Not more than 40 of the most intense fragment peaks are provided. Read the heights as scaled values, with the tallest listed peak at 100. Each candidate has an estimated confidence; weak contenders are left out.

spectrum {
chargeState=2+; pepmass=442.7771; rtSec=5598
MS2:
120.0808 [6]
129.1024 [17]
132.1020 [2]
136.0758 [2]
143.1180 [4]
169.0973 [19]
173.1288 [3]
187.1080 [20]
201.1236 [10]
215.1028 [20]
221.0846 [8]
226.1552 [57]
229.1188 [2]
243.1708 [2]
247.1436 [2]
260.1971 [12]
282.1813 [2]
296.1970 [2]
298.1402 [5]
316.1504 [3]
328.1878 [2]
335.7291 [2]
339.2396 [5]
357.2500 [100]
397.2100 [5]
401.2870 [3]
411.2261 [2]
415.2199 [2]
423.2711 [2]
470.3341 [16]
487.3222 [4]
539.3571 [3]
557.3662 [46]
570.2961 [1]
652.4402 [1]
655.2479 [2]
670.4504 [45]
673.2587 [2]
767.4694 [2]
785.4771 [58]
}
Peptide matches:
* VDISLPKL [99%]
Mods: none; Precursor mass error: +2.0 ppm; Explained intensity: 85%; Bond coverage: 7 of 7; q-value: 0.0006; Observed mass: 883.540 Da; Residues whose order the peaks leave open: none
Ions assigned:
m/z 132.1020: y1
m/z 173.1288: internal IS-CO
m/z 187.1080: a2
m/z 201.1236: internal IS
m/z 215.1028: b2
m/z 226.1552: internal PK
m/z 229.1188: internal DI
m/z 243.1708: y2-NH3
m/z 260.1971: y2
m/z 298.1402: internal DIS-H2O
m/z 316.1504: internal DIS
m/z 328.1878: b3
m/z 335.7291: y6²⁺
m/z 339.2396: y3-H2O
m/z 357.2500: y3
m/z 397.2100: b4-H2O
m/z 415.2199: b4
m/z 470.3341: y4
m/z 539.3571: y5-H2O
m/z 557.3662: y5
m/z 652.4402: y6-H2O
m/z 670.4504: y6
m/z 767.4694: y7-H2O
m/z 785.4771: y7

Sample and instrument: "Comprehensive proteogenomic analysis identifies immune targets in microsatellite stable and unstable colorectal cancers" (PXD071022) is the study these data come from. The sample comes from Homo sapiens. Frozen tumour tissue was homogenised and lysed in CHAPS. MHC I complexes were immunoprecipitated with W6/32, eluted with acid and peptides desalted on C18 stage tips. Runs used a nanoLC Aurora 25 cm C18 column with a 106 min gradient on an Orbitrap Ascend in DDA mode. Protease: none. These spectra were measured on Orbitrap Ascend.